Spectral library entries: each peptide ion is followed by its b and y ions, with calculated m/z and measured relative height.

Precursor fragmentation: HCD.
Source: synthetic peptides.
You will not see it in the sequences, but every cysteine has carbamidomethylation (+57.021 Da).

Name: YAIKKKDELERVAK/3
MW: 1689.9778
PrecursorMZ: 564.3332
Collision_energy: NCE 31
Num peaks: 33
147.113 17 y1
218.150 5 y2
235.108 59 b2
237.163 2 y4++
317.218 2 y3
348.192 5 b3
358.227 8 y6++
366.742 8 b6++
422.748 17 y7++
424.255 16 b7++
473.319 7 y4
476.287 2 b4
480.261 7 y8++
488.777 10 b8++
544.309 20 y9++
545.319 14 b9++
602.362 17 y5
604.382 5 b5
608.356 57 y10++
609.840 4 b10++
672.404 79 y11++
687.891 4 b11++
715.446 16 y6
728.946 100 y12++
732.477 3 b6
737.425 5 b12++
764.464 56 y13++
772.943 30 b13++
844.489 13 y7
847.504 8 b7
959.516 14 y8
1087.611 10 y9
1215.706 4 y10

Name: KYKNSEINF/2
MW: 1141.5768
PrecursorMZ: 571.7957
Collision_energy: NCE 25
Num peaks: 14
166.086 100 y1
280.129 65 y2
292.166 11 b2
375.693 5 b6++
393.213 8 y3
420.261 7 b3
432.235 10 b7++
489.256 48 b8++
621.336 5 b5
750.378 25 b6
851.426 22 y7
863.462 83 b7
977.505 19 b8
1014.489 27 y8

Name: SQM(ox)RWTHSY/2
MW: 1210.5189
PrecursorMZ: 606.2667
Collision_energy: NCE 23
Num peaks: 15
182.081 5 y1
216.098 5 b2
269.113 21 y2
406.172 19 y3
472.214 78 b7++
498.721 4 y7++
507.220 10 y4
515.730 100 b8++
519.234 6 b4
693.299 3 y5
705.314 9 b5
806.361 22 b6
849.400 2 y6
943.420 20 b7
996.436 7 y7